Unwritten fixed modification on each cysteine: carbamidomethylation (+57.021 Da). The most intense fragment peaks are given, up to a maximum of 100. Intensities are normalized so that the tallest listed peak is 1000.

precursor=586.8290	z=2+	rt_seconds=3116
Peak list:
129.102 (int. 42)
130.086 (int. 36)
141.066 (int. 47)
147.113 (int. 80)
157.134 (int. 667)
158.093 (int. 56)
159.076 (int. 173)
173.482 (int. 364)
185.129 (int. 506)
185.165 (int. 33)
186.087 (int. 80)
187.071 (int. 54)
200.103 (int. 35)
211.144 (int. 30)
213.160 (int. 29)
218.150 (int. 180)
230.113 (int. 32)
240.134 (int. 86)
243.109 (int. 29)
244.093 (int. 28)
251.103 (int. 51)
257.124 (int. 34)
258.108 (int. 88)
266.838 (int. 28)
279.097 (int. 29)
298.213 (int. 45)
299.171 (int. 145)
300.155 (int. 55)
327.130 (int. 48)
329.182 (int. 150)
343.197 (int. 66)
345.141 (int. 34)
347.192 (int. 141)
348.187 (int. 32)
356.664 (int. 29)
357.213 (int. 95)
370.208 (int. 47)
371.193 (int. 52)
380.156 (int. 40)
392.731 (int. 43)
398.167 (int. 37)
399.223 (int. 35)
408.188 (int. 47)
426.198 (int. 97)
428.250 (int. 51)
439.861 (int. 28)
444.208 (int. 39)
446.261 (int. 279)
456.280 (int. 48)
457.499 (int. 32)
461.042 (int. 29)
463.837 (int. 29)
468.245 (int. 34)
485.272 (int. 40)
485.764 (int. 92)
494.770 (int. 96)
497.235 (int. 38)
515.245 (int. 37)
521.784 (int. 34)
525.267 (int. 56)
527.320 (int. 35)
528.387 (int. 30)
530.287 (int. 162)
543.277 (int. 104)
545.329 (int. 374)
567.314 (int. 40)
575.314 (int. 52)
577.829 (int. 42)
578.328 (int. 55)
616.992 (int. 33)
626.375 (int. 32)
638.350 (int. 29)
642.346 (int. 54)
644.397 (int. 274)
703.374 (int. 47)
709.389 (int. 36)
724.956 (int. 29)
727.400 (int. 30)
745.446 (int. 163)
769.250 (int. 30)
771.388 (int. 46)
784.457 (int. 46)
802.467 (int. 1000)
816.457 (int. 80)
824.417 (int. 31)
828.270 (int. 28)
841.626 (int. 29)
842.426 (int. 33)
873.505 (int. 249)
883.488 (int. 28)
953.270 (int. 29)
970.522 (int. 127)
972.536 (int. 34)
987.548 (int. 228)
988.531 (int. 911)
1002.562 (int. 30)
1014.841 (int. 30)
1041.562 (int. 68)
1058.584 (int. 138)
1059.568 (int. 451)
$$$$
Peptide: IAN[Deamidated]AGTVVVEAK [0.99]
Calculated monoisotopic mass: 1171.6449 Da
Error: -1.2 ppm
Organism: Chlamydomonas reinhardtii
Neutral mass: 1171.643 Da
What each peak is: 802.467: y8 | 988.531: y10 | 157.134: a2 | 185.129: b2 | 1059.568: y11 | 545.329: y5 | 446.261: y4 | 644.397: y6 | 873.505: y9 | 218.150: y2 | 159.076: internal GT | 745.446: y7 | 530.287: y11(2+) | 329.182: y3-H2O | 347.192: y3 | 970.522: y10-H2O | 494.770: y10(2+) | 357.213: internal GTVV | 485.764: y10-H2O(2+) | 258.108: internal AN[Deamidated]A | 147.113: y1 | 1041.562: y11-H2O | 343.197: a4 | 300.155: b3 | 578.328: p-H2O(2+) iso1 | 187.071: internal AN[Deamidated] | 371.193: b4 | 428.250: y4-H2O | 141.066: internal GT-H2O | 784.457: y8-H2O | 298.213: internal VVV | 392.731: y8-H2O(2+) | 577.829: p-H2O(2+) | 129.102: y1-H2O | 130.086: y1-NH3 | 709.389: b8-H2O | 399.223: internal VVEA | 527.320: y5-H2O | 345.141: internal N[Deamidated]AGT | 230.113: internal AGT | 727.400: b8 | 244.093: internal N[Deamidated]AG

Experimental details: Sample from Chlamydomonas reinhardtii. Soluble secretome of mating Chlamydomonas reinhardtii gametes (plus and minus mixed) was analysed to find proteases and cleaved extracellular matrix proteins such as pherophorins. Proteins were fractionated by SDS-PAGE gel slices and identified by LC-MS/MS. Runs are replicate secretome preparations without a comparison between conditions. The protease here was trypsin. Instrument: Orbitrap Fusion, HCD.